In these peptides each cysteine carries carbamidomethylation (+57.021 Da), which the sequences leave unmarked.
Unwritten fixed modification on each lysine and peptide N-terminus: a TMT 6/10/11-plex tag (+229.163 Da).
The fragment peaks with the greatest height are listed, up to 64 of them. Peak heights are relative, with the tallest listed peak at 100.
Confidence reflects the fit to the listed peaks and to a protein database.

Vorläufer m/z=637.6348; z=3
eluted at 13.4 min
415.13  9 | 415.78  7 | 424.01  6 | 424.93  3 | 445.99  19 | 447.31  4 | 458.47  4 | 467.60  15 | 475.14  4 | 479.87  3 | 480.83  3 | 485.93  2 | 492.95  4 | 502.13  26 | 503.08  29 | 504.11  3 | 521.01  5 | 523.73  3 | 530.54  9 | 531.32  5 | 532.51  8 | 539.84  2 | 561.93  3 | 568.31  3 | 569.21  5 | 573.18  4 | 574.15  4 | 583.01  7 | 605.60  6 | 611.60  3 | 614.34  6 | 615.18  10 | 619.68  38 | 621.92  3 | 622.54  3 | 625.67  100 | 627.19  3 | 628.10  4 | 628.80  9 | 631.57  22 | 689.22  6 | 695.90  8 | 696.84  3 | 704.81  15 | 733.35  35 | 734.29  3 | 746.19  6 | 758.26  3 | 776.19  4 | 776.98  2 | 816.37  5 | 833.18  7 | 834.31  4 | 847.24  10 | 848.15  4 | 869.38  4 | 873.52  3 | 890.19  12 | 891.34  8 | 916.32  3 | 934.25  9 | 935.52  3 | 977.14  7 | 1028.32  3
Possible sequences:
1) VSDSASASSGSDQGPSSR (confident)
Mods: only the fixed ones; Chemical formula: C71[13C]4H124N23[15N]O34; Calculated monoisotopic mass: 1909.8816 Da; Mass error: +0.5 ppm; Intensity explained: 42%; Bonds covered: 9 of 17; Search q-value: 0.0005; Species: Mus musculus; Observed mass: 1909.883 Da
Fragment assignments: 445.99: y4 or y9²⁺, 467.60: b8²⁺, 502.13: b9-H2O²⁺, 503.08: y5, 504.11: y5 iso1, 530.54: b10-H2O²⁺, 532.51: y11²⁺, 611.60: y13²⁺, 689.22: b5, 695.90: b13-H2O²⁺, 704.81: b13²⁺, 733.35: b14²⁺, 746.19: y7, 776.19: b6, 833.18: y8, 834.31: y8 iso1, 847.24: b7, 848.15: b7 iso1, 890.19: y9, 891.34: y9 iso1, 916.32: b8-H2O, 934.25: b8

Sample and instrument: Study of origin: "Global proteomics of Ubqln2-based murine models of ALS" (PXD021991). The study's record names Homo sapiens and Mus musculus. The sample: material: hippocampus; tmt channels: Ubqln2 knockout and wild type littermates mixed; method: TMT10-plex SPS-MS3, Orbitrap Fusion; fraction: 6. The protease here was trypsin. Fragmentation used: CID. Expect fragment mass errors of up to 0.5 m/z.